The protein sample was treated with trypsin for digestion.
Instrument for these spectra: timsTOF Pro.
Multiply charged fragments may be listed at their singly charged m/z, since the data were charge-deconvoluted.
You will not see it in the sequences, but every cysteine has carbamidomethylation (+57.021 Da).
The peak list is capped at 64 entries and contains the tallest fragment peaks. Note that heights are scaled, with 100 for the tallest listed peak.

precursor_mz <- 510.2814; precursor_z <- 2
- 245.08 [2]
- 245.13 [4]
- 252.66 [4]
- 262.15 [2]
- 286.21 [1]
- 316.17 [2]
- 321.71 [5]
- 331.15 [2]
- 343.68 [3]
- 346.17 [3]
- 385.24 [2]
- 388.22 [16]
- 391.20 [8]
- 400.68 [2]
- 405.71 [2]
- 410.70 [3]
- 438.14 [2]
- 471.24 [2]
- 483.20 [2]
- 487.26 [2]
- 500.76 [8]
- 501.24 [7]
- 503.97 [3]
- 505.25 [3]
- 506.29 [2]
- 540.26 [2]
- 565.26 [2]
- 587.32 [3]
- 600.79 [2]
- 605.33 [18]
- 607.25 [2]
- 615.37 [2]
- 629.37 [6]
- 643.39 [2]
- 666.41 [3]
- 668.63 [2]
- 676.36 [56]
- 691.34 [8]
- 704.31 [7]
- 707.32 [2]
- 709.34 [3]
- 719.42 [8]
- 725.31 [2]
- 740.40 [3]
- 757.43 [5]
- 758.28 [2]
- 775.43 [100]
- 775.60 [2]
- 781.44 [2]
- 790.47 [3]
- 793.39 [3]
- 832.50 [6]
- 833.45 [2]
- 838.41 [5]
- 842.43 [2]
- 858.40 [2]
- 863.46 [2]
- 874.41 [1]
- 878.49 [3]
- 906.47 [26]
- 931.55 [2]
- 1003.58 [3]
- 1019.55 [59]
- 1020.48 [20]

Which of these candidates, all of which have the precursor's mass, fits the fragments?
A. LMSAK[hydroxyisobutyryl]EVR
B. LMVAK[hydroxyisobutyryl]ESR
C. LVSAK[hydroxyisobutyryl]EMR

LMVAK[hydroxyisobutyryl]ESR, labeled B. Matched b and y ions stand at 4 for A, 9 for B and 1 for C.

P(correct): 90%
Interpreted peaks: 245.13 [b(2)]; 262.15 [y(2)]; 385.24 [VAK[hydroxyisobutyryl] internal]; 388.22 [y(6)++]; 391.20 [y(3)]; 587.32 [y(4)-H2O]; 605.33 [y(4)]; 629.37 [b(5)]; 676.36 [y(5)]; 740.40 [b(6)-H2O]; 757.43 [y(6)-H2O]; 775.43 [y(6)]; 906.47 [y(7)]; 1019.55 [p]